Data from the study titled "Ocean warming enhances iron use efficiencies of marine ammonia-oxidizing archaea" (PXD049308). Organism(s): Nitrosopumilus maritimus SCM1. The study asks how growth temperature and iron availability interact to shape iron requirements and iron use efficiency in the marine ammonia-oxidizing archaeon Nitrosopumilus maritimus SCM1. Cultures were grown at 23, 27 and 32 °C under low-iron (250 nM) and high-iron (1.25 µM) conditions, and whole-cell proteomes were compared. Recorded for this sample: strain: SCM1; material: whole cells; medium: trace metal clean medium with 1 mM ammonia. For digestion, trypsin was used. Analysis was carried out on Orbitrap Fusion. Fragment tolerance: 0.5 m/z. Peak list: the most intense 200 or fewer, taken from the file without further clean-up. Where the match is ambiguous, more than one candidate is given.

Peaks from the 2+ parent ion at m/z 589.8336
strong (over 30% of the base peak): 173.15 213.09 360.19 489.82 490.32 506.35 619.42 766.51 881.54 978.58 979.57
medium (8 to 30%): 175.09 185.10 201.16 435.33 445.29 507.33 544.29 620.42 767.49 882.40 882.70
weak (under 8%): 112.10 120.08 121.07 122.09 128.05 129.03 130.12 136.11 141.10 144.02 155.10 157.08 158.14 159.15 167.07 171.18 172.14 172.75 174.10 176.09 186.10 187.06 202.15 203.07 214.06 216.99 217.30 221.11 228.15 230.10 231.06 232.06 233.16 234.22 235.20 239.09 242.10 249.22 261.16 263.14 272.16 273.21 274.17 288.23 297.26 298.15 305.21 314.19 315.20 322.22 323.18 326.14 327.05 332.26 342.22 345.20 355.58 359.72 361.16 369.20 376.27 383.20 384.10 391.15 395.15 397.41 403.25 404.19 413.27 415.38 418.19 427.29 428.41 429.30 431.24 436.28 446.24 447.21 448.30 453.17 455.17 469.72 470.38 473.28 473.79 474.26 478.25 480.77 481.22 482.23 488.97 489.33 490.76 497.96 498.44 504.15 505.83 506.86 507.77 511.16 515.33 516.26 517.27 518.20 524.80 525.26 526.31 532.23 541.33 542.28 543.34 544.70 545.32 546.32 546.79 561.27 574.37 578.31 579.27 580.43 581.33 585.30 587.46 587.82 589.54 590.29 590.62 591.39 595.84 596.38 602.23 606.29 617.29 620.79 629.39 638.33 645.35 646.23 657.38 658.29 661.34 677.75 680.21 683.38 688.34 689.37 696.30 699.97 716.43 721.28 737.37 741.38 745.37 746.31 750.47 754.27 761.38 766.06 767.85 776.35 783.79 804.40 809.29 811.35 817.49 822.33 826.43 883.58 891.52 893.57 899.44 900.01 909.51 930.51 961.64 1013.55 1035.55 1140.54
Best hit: SLPDFLAIFR 0.99
PTMs: none; Chemical formula: C57H87N13O14; Calculated mass: 1177.6495 Da; Explained intensity: 59%; Backbone bonds with an ion: 8 of 9; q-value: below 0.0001; Protein: Dehydrogenase (Flavoprotein)-like protein (Nmar_0359, A9A471); Species: Nitrosopumilus maritimus
Labelled peaks: y1 (175.09), y2 (322.22), y3 (435.33), y4 (506.35), y5 (619.42), y6 (766.51), y7 (881.54), y8 (978.58), y8++ (489.82), b2 (201.16), y2-NH3 (305.21), y4-NH3 (489.33), y8-NH3 (961.64), a2 (173.15), immonium F (120.08), y3 iso1 (436.28), y5 iso1 (620.42), y6 iso1 (767.49), y7 iso1 (882.40), y8 iso1 (979.57)